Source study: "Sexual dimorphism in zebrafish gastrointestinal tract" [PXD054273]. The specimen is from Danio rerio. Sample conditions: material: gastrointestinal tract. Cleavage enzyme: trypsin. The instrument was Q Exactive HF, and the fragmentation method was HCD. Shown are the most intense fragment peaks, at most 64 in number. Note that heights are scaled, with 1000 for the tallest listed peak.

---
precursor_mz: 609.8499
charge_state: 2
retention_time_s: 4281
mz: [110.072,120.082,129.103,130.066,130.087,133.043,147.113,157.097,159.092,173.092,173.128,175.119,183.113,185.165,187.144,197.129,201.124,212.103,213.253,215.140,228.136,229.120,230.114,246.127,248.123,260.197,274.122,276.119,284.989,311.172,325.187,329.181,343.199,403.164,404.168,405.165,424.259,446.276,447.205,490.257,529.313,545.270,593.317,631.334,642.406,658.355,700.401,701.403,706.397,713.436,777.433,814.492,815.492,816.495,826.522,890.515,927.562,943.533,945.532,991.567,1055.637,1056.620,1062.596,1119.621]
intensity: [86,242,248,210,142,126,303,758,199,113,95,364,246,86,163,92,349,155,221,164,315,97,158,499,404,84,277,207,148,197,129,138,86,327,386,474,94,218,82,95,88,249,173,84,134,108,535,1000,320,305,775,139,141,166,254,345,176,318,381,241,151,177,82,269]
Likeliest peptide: VGATLALM(+15.99)WLK
Probability: 99%
Formula: C57H95N13O14S
Monoisotopic mass: 1217.6842 Da
Precursor mass error: +0.8 ppm
Share of listed intensity explained: 40%
Cleavages seen: 10 of 10
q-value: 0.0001
Order taken from the database: none
Annotation: 129.103 (a2+) | 130.087 (y1-NH3+) | 147.113 (y1+) | 157.097 (b2+) | 159.092 (imm(W)) | 212.103 (internal GAT-H2O) | 228.136 (b3+) | 230.114 (internal GAT) | 260.197 (y2+) | 311.172 (b4-H2O+) | 329.181 (b4+) | 343.199 (internal GATL) | 424.259 (b5-H2O+) | 446.276 (y3+) | 447.205 (internal LM(+15.99)W) | 529.313 (y4-CH4SO+) | 593.317 (y4+) | 706.397 (y5+) | 713.436 (y6-CH4SO+) | 777.433 (y6+) | 826.522 (y7-CH4SO+) | 890.515 (y7+) | 927.562 (y8-CH4SO+) | 991.567 (y8+) | 1062.596 (y9+) | 1119.621 (y10+)